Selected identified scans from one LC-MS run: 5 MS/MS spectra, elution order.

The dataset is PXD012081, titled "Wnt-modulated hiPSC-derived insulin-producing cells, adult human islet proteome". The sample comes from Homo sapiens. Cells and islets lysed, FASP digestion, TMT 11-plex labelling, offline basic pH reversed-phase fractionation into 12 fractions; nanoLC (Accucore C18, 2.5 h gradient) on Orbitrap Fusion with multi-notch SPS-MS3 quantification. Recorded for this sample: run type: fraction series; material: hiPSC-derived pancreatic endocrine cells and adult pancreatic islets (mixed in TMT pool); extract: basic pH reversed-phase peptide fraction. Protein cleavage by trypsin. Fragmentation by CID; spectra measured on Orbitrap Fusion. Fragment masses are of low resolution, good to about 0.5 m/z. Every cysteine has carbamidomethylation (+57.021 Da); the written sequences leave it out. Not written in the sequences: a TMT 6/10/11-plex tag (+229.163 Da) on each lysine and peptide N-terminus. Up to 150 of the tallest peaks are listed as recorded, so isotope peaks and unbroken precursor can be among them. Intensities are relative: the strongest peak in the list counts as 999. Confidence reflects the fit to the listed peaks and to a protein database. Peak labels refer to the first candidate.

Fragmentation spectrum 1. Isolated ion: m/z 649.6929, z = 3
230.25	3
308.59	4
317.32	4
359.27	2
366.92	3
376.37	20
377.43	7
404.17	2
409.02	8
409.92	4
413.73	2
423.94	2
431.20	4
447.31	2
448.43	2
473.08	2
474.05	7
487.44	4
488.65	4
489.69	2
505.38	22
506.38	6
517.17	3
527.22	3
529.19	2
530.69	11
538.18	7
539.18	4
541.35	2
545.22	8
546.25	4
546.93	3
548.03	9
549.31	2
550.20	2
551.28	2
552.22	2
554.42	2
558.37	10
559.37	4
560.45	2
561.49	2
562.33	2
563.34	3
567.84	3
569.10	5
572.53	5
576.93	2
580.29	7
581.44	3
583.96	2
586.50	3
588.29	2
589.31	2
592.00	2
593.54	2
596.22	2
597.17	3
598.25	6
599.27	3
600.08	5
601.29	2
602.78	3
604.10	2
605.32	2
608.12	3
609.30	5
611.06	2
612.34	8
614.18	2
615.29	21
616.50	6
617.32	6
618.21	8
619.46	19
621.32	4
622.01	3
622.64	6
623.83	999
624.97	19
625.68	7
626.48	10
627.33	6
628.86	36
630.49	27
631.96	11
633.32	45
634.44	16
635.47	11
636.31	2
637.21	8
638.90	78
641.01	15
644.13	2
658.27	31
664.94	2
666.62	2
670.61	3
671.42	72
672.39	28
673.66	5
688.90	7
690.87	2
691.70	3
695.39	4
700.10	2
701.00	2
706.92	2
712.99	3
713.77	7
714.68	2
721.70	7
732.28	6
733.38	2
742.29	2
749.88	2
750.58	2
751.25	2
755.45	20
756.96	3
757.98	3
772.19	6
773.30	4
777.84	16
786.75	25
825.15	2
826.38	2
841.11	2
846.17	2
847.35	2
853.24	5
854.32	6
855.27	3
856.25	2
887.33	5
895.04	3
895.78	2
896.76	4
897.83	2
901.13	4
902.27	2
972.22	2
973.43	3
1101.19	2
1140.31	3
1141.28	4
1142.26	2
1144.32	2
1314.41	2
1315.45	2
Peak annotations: 505.38 = y2 +EK | 633.32 = y3 +Q | 638.90 = y9^2 | 671.42 = b5 | 658.27 = b11^2 | 786.75 = b13^2 +QE | 615.29 = y3-H2O | 506.38 = y2 iso1 | 634.44 = y3 iso1 | 672.39 = b5 iso1
Sequence: VASALPGM(+15.99)ENVQEK
Reliability: highly likely, 90%
Intensity explained: 17%
Stretches of unproven order: V1-L5, P6-V11

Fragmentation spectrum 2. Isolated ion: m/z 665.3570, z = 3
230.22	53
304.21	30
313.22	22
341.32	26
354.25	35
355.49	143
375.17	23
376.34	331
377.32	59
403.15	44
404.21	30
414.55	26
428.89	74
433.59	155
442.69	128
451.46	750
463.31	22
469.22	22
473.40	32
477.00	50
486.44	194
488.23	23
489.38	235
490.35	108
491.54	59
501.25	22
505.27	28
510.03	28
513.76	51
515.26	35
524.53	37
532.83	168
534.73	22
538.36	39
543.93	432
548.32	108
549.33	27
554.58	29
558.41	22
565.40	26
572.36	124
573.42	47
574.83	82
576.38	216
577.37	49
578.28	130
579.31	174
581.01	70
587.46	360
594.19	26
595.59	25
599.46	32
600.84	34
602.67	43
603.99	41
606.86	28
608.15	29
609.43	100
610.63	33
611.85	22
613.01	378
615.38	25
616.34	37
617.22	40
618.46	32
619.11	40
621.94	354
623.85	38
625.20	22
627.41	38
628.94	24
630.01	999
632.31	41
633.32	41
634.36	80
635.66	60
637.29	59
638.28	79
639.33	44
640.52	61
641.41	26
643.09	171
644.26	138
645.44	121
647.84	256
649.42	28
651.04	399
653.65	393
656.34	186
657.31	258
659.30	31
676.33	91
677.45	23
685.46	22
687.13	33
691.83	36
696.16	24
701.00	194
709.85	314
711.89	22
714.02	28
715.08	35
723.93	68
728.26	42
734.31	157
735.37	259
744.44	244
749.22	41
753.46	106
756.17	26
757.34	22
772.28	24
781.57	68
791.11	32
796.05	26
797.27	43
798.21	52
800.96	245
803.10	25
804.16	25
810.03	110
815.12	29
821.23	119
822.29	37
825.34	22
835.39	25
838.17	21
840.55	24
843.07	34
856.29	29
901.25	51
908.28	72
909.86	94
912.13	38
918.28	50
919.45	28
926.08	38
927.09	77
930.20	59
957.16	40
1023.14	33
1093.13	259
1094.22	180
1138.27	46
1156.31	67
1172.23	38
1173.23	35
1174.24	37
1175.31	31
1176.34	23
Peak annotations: 376.34 = y1 +K | 489.38 = y2 +L | 576.38 = y3 +S | 734.31 = y5 +AS | 572.36 = b4 | 355.49 = b5^2 +H | 486.44 = b7^2 +FD | 543.93 = b8^2 +D | 587.46 = b9^2 +S | 709.85 = b12^2 +SAS | 753.46 = b13^2 +S | 810.03 = b14^2 +L | 634.36 = y10-H2O^2 | 578.28 = b9-H2O^2 | 621.94 = b10-H2O^2 | 657.31 = b11-H2O^2 | 701.00 = b12-H2O^2 | 744.44 = b13-H2O^2 | 800.96 = b14-H2O^2 | 377.32 = y1 iso1 | 573.42 = b4 iso1 | 577.37 = y3 iso1
Sequence: AISAHFDDSSASSLK
Reliability: almost certain, 99%
Intensity explained: 31%
Stretches of unproven order: A1-A4, F6-D7, A11-S12

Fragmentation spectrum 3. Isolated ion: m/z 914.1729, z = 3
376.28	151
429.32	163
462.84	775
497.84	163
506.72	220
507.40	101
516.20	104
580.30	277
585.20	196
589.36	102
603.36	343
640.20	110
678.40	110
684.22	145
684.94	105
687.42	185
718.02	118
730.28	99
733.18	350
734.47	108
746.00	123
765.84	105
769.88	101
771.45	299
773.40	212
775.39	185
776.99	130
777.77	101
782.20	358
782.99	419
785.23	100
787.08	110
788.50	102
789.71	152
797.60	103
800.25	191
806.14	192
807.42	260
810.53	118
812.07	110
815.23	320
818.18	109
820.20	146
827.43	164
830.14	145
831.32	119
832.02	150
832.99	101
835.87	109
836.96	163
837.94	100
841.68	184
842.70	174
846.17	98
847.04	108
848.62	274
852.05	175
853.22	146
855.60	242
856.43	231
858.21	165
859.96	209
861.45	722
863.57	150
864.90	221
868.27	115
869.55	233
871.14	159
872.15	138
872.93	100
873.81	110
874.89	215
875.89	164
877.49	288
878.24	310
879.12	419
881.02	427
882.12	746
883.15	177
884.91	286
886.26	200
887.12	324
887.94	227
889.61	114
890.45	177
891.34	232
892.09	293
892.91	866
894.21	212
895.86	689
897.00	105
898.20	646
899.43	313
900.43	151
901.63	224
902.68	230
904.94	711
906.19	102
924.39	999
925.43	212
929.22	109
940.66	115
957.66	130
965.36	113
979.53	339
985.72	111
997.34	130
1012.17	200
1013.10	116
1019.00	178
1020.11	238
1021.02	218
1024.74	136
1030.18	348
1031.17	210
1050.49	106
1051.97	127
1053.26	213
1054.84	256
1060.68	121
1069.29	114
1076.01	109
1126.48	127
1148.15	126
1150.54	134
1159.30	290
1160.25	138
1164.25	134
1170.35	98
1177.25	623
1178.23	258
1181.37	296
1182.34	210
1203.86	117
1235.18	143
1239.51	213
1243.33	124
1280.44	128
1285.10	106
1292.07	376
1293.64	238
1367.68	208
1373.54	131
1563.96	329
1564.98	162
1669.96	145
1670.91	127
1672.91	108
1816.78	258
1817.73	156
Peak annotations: 730.28 = y4 | 827.43 = y5 +P | 924.39 = y6 +P | 462.84 = y6^2 | 1053.26 = y7 +E | 1181.37 = y8 +Q | 1280.44 = y9 +V | 1367.68 = y10 +S | 1563.96 = y12 +PV | 782.20 = y12^2 | 985.72 = y16^2 | 516.20 = b3 +AQS | 603.36 = b4 +S | 858.21 = b7 +PAS | 929.22 = b8 +A | 1030.18 = b9 +T | 1177.25 = b10 +F | 1373.54 = b12 +PV | 687.42 = b12^2 | 1816.78 = b16 | 957.66 = b17^2 +P | 1235.18 = b20^2 +PTK | 585.20 = b4-H2O | 925.43 = y6 iso1 | 1031.17 = b9 iso1 | 1178.23 = b10 iso1 | 1182.34 = y8 iso1 | 1564.98 = y12 iso1 | 1817.73 = b16 iso1
Sequence: AQSSPASATFPVSVQEPPTKPR
Reliability: almost certain, 99%
Intensity explained: 24%
Stretches of unproven order: A1-S3, P5-A6, P11-V12, T19-K20, P21-R22

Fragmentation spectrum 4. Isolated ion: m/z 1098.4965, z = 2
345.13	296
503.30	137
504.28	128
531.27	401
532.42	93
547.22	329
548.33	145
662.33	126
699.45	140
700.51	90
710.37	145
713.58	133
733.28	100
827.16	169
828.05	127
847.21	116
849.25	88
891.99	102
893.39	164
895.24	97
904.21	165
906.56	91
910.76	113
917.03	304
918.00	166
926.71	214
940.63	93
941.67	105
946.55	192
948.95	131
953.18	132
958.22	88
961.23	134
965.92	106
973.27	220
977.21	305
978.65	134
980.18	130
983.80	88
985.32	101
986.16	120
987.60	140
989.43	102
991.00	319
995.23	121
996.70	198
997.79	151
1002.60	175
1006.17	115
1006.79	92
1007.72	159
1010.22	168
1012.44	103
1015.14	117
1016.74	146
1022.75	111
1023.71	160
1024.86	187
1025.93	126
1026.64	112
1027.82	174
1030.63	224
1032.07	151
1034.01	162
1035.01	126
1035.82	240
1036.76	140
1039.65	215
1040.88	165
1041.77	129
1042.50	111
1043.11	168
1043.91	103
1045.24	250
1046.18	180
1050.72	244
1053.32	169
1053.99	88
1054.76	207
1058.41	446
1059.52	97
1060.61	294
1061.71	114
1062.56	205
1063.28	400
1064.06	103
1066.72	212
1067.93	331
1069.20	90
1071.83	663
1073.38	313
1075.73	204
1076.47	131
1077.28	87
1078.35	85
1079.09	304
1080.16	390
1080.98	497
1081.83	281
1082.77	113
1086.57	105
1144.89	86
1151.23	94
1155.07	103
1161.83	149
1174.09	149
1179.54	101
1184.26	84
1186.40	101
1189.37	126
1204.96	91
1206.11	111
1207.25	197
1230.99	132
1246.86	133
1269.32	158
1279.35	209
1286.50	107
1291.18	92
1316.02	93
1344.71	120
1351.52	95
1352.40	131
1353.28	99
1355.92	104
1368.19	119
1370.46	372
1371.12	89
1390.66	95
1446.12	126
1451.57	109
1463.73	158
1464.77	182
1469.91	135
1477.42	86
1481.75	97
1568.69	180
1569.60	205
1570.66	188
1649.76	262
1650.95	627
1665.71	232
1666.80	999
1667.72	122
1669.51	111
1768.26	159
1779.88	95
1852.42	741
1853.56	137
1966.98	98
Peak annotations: 547.22 = y4 | 662.33 = y5 +D | 733.28 = y6 +A | 1568.69 = y13 | 1665.71 = y14 +P | 345.13 = b1 +D | 531.27 = b2 +W | 699.45 = b4 +PA | 1463.73 = b10 | 1649.76 = b12 +AD | 1351.52 = y11-H2O | 503.30 = a2 | 532.42 = b2 iso1 | 548.33 = y4 iso1 | 1569.60 = y13 iso1
Sequence: DWPAQYCEALADEENR
Reliability: highly likely, 90%
Intensity explained: 11%
Stretches of unproven order: Q5-L10, E13-R16

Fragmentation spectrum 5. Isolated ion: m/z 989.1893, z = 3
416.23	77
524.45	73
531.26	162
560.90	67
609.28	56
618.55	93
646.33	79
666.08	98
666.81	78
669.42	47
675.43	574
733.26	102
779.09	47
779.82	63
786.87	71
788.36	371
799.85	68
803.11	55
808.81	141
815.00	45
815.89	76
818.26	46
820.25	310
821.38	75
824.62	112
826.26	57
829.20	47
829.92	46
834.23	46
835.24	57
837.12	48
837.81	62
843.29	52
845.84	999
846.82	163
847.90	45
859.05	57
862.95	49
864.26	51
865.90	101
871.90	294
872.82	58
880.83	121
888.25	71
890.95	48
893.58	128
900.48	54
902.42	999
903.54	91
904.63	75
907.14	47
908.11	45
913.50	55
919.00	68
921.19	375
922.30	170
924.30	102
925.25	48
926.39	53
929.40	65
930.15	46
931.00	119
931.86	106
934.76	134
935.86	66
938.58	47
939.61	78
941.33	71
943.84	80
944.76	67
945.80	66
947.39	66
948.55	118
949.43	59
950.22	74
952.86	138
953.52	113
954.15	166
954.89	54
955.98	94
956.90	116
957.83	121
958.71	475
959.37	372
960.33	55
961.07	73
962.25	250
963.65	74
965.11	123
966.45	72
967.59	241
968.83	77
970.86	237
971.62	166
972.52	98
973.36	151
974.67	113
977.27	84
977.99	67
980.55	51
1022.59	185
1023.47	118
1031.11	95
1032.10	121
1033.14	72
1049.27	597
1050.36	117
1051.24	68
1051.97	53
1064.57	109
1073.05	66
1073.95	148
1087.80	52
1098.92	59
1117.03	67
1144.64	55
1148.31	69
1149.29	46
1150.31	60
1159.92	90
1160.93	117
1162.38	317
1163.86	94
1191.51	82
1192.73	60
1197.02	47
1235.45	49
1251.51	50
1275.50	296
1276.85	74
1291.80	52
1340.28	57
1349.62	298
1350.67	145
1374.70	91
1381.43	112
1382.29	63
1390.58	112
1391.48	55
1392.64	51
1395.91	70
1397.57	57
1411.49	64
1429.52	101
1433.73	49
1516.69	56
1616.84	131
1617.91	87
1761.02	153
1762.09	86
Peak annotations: 733.26 = y6 | 820.25 = y7 +S | 921.19 = y8 +T | 1049.27 = y9 +Q | 1162.38 = y10 +I | 1390.58 = y12 +DL | 808.81 = y14^2 +PE | 865.90 = y15^2 +N | 1235.45 = b7 | 1349.62 = b8 +N | 675.43 = b8^2 | 788.36 = b10^2 +PE | 845.84 = b11^2 +D | 902.42 = b12^2 +L | 958.71 = b13^2 +I | 1073.95 = b15^2 +QT | 1117.03 = b16^2 +S | 1160.93 = b17^2 +S | 1429.52 = b9-NH3 | 1064.57 = b15-H2O^2 | 1275.50 = y11 or b19^2 | 821.38 = y7 iso1 | 922.30 = y8 iso1 | 1050.36 = y9 iso1 | 1350.67 = b8 iso1 | 1391.48 = y12 iso1
Sequence: KMLSETSNPEDLIQTSSTEQLR
Reliability: almost certain, 99%
Intensity explained: 40%
Stretches of unproven order: K1-S7, P9-E10, T18-R22